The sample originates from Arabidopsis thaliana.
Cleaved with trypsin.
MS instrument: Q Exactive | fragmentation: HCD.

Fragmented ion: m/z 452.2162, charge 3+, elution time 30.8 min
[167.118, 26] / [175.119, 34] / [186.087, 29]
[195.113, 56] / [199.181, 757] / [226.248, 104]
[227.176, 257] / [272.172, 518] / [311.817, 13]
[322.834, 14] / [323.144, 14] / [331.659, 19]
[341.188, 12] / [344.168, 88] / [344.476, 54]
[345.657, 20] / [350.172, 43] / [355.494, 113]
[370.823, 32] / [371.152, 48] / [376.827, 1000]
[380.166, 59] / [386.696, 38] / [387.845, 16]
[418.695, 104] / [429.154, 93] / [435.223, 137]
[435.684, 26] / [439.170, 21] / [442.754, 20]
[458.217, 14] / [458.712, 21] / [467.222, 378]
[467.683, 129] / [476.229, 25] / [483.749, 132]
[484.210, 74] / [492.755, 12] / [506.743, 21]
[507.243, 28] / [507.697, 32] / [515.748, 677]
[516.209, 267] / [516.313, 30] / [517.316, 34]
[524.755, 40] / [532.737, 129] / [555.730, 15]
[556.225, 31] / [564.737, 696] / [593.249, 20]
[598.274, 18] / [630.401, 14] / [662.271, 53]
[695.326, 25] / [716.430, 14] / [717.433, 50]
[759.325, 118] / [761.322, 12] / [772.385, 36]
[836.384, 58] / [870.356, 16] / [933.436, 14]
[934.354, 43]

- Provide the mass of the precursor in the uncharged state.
  1353.627 Da, from (m/z − 1.00728) × 3.

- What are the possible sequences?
  LLPPPM[+15.9949]NHS[+79.9663]PR [confident]

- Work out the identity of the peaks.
  376.827 -> y9^3 | 199.181 -> a2 | 564.737 -> y9^2 | 515.748 -> y9-H3PO4^2 | 272.172 -> y2 | 467.222 -> y8-H3PO4^2 | 516.209 -> y8^2 | 227.176 -> b2 | 467.683 -> y7^2 | 532.737 -> y9-CH4SO^2 | 418.695 -> y7-H3PO4^2 | 484.210 -> y8-CH4SO^2 | 836.384 -> y7-H3PO4 | 195.113 -> internal PP | 344.476 -> y8^3 | 934.354 -> y7 | 175.119 -> y1 | 507.697 -> y8-NH3^2 | 556.225 -> y9-NH3^2 | 167.118 -> internal PP-CO | 435.684 -> y7-CH4SO^2 | 439.170 -> y3 | 593.249 -> internal PPM[+15.9949]NH | 870.356 -> y7-CH4SO | 555.730 -> y9-H2O^2 | 933.436 -> y8-H3PO4